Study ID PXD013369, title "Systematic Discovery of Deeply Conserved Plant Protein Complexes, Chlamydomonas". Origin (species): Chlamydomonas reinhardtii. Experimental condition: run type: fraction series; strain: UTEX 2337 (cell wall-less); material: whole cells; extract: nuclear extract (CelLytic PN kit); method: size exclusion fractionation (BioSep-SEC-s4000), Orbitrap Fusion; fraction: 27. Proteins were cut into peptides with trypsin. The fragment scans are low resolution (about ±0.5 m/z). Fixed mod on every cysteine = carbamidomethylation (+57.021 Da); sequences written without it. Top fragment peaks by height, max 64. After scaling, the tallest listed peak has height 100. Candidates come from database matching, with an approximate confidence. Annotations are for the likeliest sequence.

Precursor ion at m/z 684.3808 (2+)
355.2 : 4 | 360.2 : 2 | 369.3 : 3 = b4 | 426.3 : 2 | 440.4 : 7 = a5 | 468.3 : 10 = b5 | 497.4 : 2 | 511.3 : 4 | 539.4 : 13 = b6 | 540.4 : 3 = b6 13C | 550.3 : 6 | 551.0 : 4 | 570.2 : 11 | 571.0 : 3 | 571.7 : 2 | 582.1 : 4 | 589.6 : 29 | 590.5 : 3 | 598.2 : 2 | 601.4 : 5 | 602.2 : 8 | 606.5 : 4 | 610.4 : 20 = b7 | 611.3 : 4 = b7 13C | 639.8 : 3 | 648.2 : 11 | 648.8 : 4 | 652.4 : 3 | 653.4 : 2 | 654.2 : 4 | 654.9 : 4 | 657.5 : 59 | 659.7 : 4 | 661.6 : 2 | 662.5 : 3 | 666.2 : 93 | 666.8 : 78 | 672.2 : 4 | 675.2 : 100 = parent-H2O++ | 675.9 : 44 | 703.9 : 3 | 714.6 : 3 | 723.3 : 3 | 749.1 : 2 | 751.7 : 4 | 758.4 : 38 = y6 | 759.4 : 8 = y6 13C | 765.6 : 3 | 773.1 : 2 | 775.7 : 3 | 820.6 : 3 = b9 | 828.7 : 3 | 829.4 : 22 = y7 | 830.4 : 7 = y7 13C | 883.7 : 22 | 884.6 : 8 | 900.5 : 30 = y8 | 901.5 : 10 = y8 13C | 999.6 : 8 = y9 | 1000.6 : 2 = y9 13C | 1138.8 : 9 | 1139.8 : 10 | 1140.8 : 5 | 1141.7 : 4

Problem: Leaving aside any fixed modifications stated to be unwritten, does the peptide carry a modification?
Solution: No reportable modification.

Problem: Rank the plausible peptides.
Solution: LLAAVAAPLEDER
Confidence: firm, 99%

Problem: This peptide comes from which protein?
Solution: 3'-5' exonuclease domain-containing protein (CHLRE_03g205350v5, A0A2K3DZ27), residues 2346 to 2358.

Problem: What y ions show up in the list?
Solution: y6, y7, y8 and y9.

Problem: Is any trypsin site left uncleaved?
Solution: None were missed.